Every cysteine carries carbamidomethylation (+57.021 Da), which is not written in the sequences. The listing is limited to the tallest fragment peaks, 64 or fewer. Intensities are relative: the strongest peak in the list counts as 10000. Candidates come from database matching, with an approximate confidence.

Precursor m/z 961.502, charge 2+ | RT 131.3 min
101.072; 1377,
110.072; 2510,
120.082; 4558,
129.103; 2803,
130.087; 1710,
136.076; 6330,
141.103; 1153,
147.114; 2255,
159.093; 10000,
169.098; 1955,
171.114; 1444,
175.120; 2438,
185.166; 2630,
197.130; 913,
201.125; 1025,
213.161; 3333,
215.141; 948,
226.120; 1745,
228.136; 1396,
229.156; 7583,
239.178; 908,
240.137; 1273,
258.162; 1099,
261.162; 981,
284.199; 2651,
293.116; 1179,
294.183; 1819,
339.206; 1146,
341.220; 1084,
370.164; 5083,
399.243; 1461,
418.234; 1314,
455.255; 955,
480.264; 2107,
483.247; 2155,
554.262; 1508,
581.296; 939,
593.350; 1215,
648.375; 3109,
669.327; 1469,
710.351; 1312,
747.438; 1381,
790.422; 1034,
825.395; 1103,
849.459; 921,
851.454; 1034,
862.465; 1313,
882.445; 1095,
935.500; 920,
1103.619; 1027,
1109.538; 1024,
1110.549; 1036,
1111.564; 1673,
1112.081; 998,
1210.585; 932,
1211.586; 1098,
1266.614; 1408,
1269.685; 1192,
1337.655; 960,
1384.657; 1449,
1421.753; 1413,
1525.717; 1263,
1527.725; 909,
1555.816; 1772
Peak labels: 147.114 = y1 +K, 418.234 = y4 +GVD, 581.296 = y5 +Y, 882.445 = y8 +GPF, 1266.614 = y12, 1337.655 = y13 +A, 669.327 = y13(2+), 1525.717 = y15 +GM, 171.114 = b2 +IG, 284.199 = b3 +I, 129.103 = y1-H2O, 130.087 = y1-NH3, 710.351 = y6-H2O, 228.136 = int AGV, 341.220 = int GILG, 120.082 = imm F, 136.076 = imm Y
Assignment: IGILGMAGVNNGPFYGVDK - very high, 99%
Modifications: none; Molecular formula: C87H136N22O25S; Backbone bonds with an ion: 9 of 18; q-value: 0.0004; From protein: YMC020W-like alpha/beta hydrolase domain-containing protein (CAALFM_C306290WA, A0A1D8PKG8)

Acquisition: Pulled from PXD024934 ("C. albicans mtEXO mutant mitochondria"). The biological source of the sample is Candida albicans. Sample details: material: isolated mitochondria; extract: FASP trypsin digest. The protease here was trypsin. Note that the data were acquired on LTQ Orbitrap Elite with HCD fragmentation.